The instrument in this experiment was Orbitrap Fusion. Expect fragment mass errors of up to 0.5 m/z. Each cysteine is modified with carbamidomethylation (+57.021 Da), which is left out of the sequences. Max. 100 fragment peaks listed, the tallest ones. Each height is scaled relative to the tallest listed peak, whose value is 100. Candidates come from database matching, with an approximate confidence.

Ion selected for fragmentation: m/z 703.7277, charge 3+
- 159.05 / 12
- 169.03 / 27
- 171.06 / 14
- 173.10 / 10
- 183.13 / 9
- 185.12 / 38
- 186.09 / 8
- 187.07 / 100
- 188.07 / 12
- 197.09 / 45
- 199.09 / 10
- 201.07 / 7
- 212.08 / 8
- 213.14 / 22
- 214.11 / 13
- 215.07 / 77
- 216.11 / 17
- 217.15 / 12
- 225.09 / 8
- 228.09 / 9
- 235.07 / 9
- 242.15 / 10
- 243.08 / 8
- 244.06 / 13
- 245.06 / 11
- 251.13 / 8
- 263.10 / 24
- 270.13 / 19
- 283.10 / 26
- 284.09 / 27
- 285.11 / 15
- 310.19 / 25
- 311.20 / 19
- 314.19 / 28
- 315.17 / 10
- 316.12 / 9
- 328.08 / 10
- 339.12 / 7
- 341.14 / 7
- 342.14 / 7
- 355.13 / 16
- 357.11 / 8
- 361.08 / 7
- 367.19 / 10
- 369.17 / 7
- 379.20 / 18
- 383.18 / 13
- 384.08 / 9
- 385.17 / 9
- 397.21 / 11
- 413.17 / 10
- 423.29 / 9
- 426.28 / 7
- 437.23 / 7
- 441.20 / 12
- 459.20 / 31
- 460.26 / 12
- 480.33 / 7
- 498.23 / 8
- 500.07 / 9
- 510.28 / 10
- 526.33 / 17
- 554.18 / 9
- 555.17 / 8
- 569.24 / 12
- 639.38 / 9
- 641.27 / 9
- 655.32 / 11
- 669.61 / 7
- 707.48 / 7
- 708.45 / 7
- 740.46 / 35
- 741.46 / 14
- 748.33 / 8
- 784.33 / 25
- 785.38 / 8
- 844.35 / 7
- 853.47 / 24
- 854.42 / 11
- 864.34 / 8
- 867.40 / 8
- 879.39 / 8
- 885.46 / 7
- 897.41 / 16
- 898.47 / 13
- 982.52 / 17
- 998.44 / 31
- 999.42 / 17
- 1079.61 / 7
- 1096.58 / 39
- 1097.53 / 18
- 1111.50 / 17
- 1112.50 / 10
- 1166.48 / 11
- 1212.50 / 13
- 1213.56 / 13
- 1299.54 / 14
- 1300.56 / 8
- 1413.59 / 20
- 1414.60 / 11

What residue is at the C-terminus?
Residue: lysine (K).

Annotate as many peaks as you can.
a2 187.07, b2-H2O 197.09, b2 215.07, y2-NH3 225.09, y2 242.15, b3 314.19, y5^2 328.08, y3-H2O 361.08, y3 379.20, y4 526.33, y5 655.32, y12^2 707.48, y6 784.33, y6 iso1 785.38, y7 897.41, y8 998.44, y8 iso1 999.42, y9 1111.50, y9 iso1 1112.50, y10 1212.50, y11 1299.54, y11 iso1 1300.56, y12 1413.59, y12 iso1 1414.60

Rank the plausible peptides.
TLVLGLVNSTLTIEEFHSK[Label:13C(6)15N(2)]
Probability: 99%
Alternative assignments: none found

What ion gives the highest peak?
m/z 187.07, ion a2, the first 2 residues (TL), charge 1+, minus CO.